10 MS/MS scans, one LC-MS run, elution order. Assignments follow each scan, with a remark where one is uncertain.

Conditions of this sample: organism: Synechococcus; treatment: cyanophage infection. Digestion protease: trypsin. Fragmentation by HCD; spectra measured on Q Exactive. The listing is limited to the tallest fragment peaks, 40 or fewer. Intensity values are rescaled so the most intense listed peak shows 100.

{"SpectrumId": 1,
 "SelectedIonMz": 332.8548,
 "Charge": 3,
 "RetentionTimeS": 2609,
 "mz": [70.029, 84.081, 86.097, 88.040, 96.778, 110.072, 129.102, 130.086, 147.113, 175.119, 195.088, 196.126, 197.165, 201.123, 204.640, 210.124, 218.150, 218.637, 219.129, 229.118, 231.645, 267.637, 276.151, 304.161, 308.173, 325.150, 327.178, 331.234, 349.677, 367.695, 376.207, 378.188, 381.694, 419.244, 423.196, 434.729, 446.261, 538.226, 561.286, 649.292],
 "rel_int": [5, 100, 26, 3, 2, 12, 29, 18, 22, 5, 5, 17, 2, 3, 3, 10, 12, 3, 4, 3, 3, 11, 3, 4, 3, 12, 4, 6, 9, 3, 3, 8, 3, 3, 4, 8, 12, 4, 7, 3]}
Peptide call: KLGHN(+0.98)DLAK
Confidence: confident, 99%
Lower-ranked matches: none close
Chemical formula: C43H73N13O14; Matched intensity: 86%; Bond coverage: 8 of 8; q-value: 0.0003
Interpreted peaks:
| m/z | ion |
|---|---|
| 84.081 | imm K-17 |
| 129.102 | y1-18 |
| 86.097 | imm L/I |
| 147.113 | y1 |
| 130.086 | y1-17 |
| 110.072 | imm H |
| 218.150 | y2 |
| 446.261 | y4 |
| 325.150 | b6-17^2 |
| 267.637 | b5-17^2 |
| 210.124 | b4-17^2 |
| 349.677 | y6^2 |
| 434.729 | y8^2 |
| 378.188 | y7^2 |
| 561.286 | y5 |
| 331.234 | y3 |
| 195.088 | GH internal |
| 327.178 | p-17^3 |
| 423.196 | LGHN(+0.98) internal |
| 419.244 | b4-17 |
| 229.118 | DL internal |
| 201.123 | y2-17 |
| 88.040 | imm D |
| 218.637 | b4^2 |
| 381.694 | b7-17^2 |
| 649.292 | b6-17 |
| 308.173 | LGH internal |
| 276.151 | b5^2 |

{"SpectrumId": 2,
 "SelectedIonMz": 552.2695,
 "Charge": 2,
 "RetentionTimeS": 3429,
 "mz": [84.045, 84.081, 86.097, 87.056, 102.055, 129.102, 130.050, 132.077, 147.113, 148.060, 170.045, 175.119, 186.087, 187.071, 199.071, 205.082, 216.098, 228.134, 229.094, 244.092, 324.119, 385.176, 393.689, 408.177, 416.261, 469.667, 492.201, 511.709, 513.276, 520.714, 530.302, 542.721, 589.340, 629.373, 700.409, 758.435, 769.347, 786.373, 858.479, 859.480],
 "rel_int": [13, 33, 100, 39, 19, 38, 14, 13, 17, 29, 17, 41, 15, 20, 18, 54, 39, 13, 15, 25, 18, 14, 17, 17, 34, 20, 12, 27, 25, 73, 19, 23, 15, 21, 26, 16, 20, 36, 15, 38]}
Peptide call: SK(+57.02)DAVNNIGE
Confidence: doubtful, 10%
Lower-ranked matches: SKD(+57.02)AVNNIGE (doubtful, 10%); (+57.02)-SKDAVNNIGE (doubtful, 10%)
Positional isomers that this scan does not fully resolve.
Interpreted peaks (top candidate):
| m/z | ion |
|---|---|
| 86.097 | imm L/I |
| 205.082 | y2 |
| 87.056 | imm N |
| 786.373 | b7 |
| 148.060 | y1 |
| 187.071 | y2-18 |
| 769.347 | b7-17 |
| 102.055 | imm E |
| 393.689 | b7^2 |
| 385.176 | b7-17^2 |
| 130.050 | y1-18 |
| 84.045 | imm E-18 |

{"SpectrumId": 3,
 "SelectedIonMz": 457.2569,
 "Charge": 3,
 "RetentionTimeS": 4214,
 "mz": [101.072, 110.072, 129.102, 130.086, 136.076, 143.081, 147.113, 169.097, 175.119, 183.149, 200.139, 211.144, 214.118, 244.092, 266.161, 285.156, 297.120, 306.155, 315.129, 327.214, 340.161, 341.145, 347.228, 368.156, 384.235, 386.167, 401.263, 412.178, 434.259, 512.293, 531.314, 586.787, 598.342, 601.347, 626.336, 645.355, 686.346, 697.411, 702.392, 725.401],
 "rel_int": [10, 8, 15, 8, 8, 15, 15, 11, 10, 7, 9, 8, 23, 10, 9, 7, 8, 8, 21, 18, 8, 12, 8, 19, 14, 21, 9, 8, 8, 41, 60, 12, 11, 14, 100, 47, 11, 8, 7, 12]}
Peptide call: (+57.02)-RIGQNVNPSSIK
Confidence: leaning, 70%
Lower-ranked matches: none close
Interpreted peaks:
| m/z | ion |
|---|---|
| 626.336 | b5 |
| 531.314 | y5 |
| 645.355 | y6 |
| 512.293 | b4 |
| 214.118 | NV internal |
| 386.167 | NPSS internal |
| 327.214 | b2 |
| 129.102 | y1-18 |
| 147.113 | y1 |
| 384.235 | b3 |
| 725.401 | b6 |
| 598.342 | a5 |
| 101.072 | imm Q |
| 266.161 | y5^2 |
| 347.228 | y3 |
| 434.259 | y4 |
| 130.086 | y1-17 |
| 697.411 | a6 |

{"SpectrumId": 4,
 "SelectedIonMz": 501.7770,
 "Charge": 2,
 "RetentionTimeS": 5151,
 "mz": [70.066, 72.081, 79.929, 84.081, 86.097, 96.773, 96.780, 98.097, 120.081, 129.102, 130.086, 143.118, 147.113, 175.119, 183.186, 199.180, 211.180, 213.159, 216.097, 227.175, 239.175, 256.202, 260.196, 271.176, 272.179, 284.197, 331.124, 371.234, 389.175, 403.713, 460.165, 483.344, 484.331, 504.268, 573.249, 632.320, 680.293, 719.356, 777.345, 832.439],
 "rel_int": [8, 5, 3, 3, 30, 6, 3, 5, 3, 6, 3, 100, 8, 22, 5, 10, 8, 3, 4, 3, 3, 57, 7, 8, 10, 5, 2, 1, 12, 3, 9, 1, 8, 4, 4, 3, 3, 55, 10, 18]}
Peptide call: (+57.02)-LLSQDEIK
Confidence: fairly confident, 90%
Lower-ranked matches: none close
Chemical formula: C43H75N11O16; Matched intensity: 68%; Bond coverage: 6 of 7; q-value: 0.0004
Interpreted peaks:
| m/z | ion |
|---|---|
| 143.118 | a1 |
| 256.202 | a2 |
| 719.356 | y6 |
| 86.097 | imm L/I |
| 832.439 | y7 |
| 460.165 | SQDE internal |
| 147.113 | y1 |
| 260.196 | y2 |
| 129.102 | y1-18 |
| 284.197 | b2 |
| 504.268 | y4 |
| 216.097 | SQ internal |
| 632.320 | y5 |
| 130.086 | y1-17 |
| 84.081 | imm K-17 |
| 331.124 | SQD internal |
| 371.234 | b3 |

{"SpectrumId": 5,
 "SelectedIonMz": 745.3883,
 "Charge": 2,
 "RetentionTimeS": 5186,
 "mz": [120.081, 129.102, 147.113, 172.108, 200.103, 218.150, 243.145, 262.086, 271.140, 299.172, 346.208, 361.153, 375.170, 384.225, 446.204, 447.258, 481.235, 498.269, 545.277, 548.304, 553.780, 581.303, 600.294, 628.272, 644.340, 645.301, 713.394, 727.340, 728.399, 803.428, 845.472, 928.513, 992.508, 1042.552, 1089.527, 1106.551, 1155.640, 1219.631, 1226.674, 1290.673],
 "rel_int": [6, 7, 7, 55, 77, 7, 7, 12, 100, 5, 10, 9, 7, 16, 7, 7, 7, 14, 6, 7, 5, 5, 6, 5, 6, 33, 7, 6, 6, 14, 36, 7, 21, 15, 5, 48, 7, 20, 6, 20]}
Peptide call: (+57.02)-AAALNM(+15.99)VPTTTGAAK
Confidence: leaning, 65%
Lower-ranked matches: none close
Interpreted peaks:
| m/z | ion |
|---|---|
| 271.140 | b3 |
| 200.103 | b2 |
| 172.108 | a2 |
| 1106.551 | y11 |
| 845.472 | y9 |
| 645.301 | b6 |
| 992.508 | y10 |
| 1290.673 | y13 |
| 1219.631 | y12 |
| 384.225 | b4 |
| 1042.552 | y11-64 |
| 498.269 | b5 |
| 262.086 | NM(+15.99) internal |
| 346.208 | y4 |
| 361.153 | NM(+15.99)V internal |
| 218.150 | y2 |
| 243.145 | a3 |
| 447.258 | y5 |
| 129.102 | y1-18 |
| 928.513 | y10-64 |
| 1155.640 | y12-64 |
| 548.304 | y6 |
| 375.170 | LNM(+15.99) internal |
| 446.204 | ALNM(+15.99) internal |
| 147.113 | y1 |
| 728.399 | y8-18 |
| 1226.674 | y13-64 |
| 727.340 | b7-17 |
| 299.172 | ALN internal |
| 628.272 | b6-17 |
| 553.780 | y11^2 |
| 1089.527 | y11-17 |
| 581.303 | b6-64 |

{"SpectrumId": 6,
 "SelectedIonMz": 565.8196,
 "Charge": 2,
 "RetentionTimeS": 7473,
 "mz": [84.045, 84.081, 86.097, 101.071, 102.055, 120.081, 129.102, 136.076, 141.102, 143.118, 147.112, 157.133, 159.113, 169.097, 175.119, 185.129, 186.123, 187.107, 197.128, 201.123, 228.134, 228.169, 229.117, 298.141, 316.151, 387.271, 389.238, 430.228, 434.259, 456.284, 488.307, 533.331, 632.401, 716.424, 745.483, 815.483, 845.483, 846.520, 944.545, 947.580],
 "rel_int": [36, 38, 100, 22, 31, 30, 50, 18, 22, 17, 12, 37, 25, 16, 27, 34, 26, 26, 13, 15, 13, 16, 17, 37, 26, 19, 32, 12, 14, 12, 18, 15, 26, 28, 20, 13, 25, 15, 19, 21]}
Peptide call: VSEVEVVKLE
Confidence: confident, 99%
Lower-ranked matches: none close
Chemical formula: C50H87N11O18; Matched intensity: 44%; Bond coverage: 5 of 9; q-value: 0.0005; Peptide ends: one end was not made by the enzyme
Interpreted peaks:
| m/z | ion |
|---|---|
| 86.097 | imm L/I |
| 84.081 | imm K-17 |
| 298.141 | b3-18 |
| 84.045 | imm E-18 |
| 389.238 | y3 |
| 102.055 | imm E |
| 716.424 | y6 |
| 187.107 | b2 |
| 316.151 | b3 |
| 159.113 | a2 |
| 488.307 | y4 |
| 169.097 | b2-18 |
| 815.483 | y7 |
| 456.284 | EVVK internal |

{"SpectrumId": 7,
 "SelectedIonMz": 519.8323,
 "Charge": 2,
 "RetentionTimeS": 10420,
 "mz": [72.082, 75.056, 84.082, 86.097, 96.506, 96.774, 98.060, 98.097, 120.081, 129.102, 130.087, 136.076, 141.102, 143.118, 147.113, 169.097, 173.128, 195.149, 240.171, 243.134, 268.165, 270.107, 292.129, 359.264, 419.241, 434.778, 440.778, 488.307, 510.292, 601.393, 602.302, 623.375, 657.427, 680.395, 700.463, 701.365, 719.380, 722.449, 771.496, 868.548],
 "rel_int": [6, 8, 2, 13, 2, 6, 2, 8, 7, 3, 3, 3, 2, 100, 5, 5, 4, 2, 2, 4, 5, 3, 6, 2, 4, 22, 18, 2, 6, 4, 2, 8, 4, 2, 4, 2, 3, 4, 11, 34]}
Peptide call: (+57.02)-IPAVLELVK
Confidence: fairly confident, 85%
Lower-ranked matches: none close
Chemical formula: C49H87N11O13; Matched intensity: 74%; Bond coverage: 7 of 8; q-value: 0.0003
Interpreted peaks:
| m/z | ion |
|---|---|
| 143.118 | a1 |
| 868.548 | y8 |
| 434.778 | y8^2 |
| 86.097 | imm L/I |
| 771.496 | y7 |
| 623.375 | PAVLEL internal |
| 510.292 | PAVLE internal |
| 72.082 | imm V |
| 147.113 | y1 |
| 169.097 | PA internal |
| 268.165 | b2 |
| 700.463 | y6 |
| 601.393 | y5 |
| 243.134 | LE internal |
| 129.102 | y1-18 |
| 130.087 | y1-17 |
| 240.171 | a2 |
| 488.307 | y4 |
| 359.264 | y3 |
| 84.082 | imm K-17 |
| 141.102 | PA-28 internal |
| 680.395 | b6 |

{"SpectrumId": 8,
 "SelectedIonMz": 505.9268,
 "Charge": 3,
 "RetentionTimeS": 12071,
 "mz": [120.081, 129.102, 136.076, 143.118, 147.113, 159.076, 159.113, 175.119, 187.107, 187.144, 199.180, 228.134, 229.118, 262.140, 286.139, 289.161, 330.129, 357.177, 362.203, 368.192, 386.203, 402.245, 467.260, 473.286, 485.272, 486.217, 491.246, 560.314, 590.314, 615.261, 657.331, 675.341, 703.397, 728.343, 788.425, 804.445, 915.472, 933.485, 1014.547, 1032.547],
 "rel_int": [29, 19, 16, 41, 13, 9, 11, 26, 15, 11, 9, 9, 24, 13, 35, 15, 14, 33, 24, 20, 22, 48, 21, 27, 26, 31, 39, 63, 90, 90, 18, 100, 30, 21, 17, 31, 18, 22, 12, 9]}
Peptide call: (+57.02)-IDAEELLDSAINR
Confidence: leaning, 70%
Lower-ranked matches: none close
Interpreted peaks:
| m/z | ion |
|---|---|
| 675.341 | y6 |
| 615.261 | b5 |
| 560.314 | y5 |
| 402.245 | y3 |
| 143.118 | a1 |
| 286.139 | b2 |
| 357.177 | b3 |
| 486.217 | b4 |
| 473.286 | y4 |
| 175.119 | y1 |
| 229.118 | LD internal |
| 386.203 | y7-17^2 |
| 728.343 | b6 |
| 657.331 | y6-18 |
| 788.425 | y7 |
| 289.161 | y2 |
| 330.129 | AEE internal |
| 159.076 | SA internal |
| 228.134 | IN internal |

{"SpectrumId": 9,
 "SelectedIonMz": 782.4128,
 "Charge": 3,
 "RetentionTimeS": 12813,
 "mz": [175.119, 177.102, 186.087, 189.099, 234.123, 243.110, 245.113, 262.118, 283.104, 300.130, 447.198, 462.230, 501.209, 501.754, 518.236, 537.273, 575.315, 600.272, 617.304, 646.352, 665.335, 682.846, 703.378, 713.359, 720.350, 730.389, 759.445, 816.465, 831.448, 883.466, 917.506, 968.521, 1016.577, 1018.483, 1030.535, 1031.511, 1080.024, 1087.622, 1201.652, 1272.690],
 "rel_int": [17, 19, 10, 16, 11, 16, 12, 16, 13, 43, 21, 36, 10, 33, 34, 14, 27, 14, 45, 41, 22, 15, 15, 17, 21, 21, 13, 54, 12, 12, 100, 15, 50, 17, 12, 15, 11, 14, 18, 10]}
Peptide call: (+57.02)-NQFAVLTNGAANAVTGIALGGSNK
Confidence: doubtful, 30%
Lower-ranked matches: none close
Interpreted peaks:
| m/z | ion |
|---|---|
| 917.506 | y10 |
| 816.465 | y9 |
| 1016.577 | y11 |
| 617.304 | b5 |
| 300.130 | b2 |
| 646.352 | y7 |
| 462.230 | y5 |
| 518.236 | b4 |
| 575.315 | y6 |
| 447.198 | b3 |
| 730.389 | b6 |
| 1201.652 | y13 |
| 713.359 | b6-17 |
| 243.110 | NGA internal |
| 1087.622 | y12 |
| 600.272 | b5-17 |
| 759.445 | y8 |
| 283.104 | b2-17 |
| 186.087 | AN internal |
| 1272.690 | y14 |
| 501.209 | b4-17 |

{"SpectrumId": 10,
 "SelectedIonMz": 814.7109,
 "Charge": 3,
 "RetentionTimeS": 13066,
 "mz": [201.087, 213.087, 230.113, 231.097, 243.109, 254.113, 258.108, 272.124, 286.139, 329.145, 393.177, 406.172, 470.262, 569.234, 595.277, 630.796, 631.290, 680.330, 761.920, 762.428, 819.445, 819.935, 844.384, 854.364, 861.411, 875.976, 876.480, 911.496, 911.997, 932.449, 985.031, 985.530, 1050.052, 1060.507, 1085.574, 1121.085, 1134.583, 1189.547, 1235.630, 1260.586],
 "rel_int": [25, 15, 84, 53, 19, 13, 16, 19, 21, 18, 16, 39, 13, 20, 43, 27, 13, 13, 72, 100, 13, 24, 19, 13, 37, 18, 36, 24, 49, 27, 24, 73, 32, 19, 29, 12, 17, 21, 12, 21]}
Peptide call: LAGNYDQVAQEAVDAVYNQYPN
Confidence: fairly confident, 90%
Lower-ranked matches: none close
Chemical formula: C107H156N28O38; Matched intensity: 32%; Bond coverage: 7 of 21; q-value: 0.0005; Peptide ends: one end was not made by the enzyme
Interpreted peaks:
| m/z | ion |
|---|---|
| 230.113 | y2 |
| 406.172 | YNQ internal |
| 861.411 | b8 |
| 932.449 | b9 |
| 286.139 | AVD internal |
| 1189.547 | b11 |
| 1260.586 | b12 |
| 569.234 | YNQY internal |
| 243.109 | AGN internal |
| 844.384 | b8-17 |
| 1060.507 | b10 |
| 329.145 | AQE internal |
| 393.177 | y3 |
| 213.087 | y2-17 |